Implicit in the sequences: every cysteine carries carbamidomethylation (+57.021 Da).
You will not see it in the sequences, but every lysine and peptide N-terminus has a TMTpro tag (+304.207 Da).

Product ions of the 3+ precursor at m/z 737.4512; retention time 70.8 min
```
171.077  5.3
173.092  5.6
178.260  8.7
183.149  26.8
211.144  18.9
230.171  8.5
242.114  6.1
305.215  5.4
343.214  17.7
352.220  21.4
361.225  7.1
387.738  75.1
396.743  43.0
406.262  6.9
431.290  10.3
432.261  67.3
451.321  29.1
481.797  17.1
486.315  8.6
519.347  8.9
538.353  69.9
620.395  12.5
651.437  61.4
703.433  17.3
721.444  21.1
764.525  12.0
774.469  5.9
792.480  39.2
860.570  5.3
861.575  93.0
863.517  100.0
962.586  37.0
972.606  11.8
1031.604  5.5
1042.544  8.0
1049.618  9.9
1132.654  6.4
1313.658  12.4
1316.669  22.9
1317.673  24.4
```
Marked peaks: 451.321 y1, 538.353 y2, 651.437 y3, 764.525 y4, 861.575 y5, 431.290 y5(2+), 406.262 b1, 519.347 b2, 620.395 b3, 721.444 b4, 792.480 b5, 863.517 b6, 962.586 b7, 1049.618 b8, 972.606 y6-NH3, 486.315 y6-H2O(2+), 703.433 b4-H2O, 774.469 b5-H2O, 1031.604 b8-H2O, 1132.654 b9-H2O, 173.092 int TA, 183.149 int PI-CO, 211.144 int PI, 305.215 tag ion
Matches:
1. TLTTAAVSTAQPILSK (prob. 0.99)
Modifications: only the fixed ones
Monoisotopic mass: 2209.3179 Da
Explained intensity: 64%
Cleavages seen: 13 of 15
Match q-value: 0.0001
Protein's organism: Mus musculus
Neutral mass: 2209.332 Da
Residues the ladder does not order: T9-Q11

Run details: The sample originates from Mus musculus. Recorded for this sample: material: heart. Enzymatic digestion was performed using trypsin. Acquisition details: instrument Orbitrap Fusion Lumos, fragmentation HCD.